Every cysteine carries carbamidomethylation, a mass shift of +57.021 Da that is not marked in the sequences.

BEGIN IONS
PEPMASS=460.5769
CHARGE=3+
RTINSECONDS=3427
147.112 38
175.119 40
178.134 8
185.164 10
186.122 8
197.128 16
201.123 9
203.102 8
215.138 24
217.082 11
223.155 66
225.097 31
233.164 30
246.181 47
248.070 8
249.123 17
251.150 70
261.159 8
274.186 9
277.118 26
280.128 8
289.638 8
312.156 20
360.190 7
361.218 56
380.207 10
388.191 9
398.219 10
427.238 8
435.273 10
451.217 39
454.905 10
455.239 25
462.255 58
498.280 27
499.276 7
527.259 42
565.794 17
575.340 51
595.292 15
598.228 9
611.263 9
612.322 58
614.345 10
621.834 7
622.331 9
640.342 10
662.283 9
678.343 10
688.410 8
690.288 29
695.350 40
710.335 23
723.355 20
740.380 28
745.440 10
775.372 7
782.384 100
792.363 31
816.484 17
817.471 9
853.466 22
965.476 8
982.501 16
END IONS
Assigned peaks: 175.119 (y1) | 223.155 (a2) | 251.150 (b2) | 274.186 (y2) | 361.218 (y3) | 380.207 (b3-H2O) | 398.219 (b3) | 427.238 (y7²⁺) | 454.905 (precursor-NH3³⁺) | 498.280 (y4) | 527.259 (b4) | 595.292 (y5-NH3) | 612.322 (y5) | 621.834 (y10²⁺) | 622.331 (b5-H2O) | 640.342 (b5) | 723.355 (y6-NH3) | 740.380 (y6) | 853.466 (y7) | 965.476 (y8-NH3) | 982.501 (y8)
Candidates, best first: {"HLFEIQNHSVR": "99%"}
Elemental formula: C61H94N20O17
Theoretical neutral mass: 1378.7106 Da
Precursor error: -1.2 ppm
Explained intensity: 38%
Bonds covered: 10 of 10
Observed mass: 1378.709 Da
Residues the ladder does not order: none

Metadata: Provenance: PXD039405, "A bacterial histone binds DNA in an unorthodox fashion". Sample conditions: organism: Bdellovibrio bacteriovorus; material: cells; extract: whole cell extract; method: Q Exactive, HCD, 120 min gradient. For digestion, trypsin was used. Dissociation method: HCD.